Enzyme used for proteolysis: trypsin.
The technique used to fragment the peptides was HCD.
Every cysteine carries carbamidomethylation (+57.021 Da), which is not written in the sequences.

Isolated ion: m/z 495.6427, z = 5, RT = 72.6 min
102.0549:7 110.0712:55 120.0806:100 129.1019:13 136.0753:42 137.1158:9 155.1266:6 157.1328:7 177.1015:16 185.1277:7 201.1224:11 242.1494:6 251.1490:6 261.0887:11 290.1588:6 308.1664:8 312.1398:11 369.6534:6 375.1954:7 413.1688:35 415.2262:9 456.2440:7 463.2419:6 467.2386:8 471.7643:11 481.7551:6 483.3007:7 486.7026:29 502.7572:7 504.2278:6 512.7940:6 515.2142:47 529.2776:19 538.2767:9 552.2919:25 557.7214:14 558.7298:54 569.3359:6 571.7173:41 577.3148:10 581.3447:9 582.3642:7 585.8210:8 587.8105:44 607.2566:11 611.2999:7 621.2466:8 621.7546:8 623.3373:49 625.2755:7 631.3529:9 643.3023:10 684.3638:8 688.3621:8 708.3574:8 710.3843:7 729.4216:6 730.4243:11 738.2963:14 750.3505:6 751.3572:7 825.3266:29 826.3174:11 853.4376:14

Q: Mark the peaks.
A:
463.2419: y3 +CRK
312.1398: y4++ +C
738.2963: y5 +D
369.6534: y5++
825.3266: y6 +S
413.1688: y6++
486.7026: y7++ +F
515.2142: y8++ +G
558.7298: y9++ +S
611.2999: y16+++
308.1664: b3 +GIH
643.3023: b6 +GMF
853.4376: b8 +PL
552.2919: b10++ +HL
587.8105: b11++ +A
129.1019: y1-H2O
290.1588: b3-H2O
157.1328: int LA-CO
185.1277: int LA
201.1224: int LS
251.1490: int IH
110.0712: H immonium
120.0806: F immonium

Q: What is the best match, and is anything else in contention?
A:
1) GIHGMFPLHLAALSGFSDCCRK 99%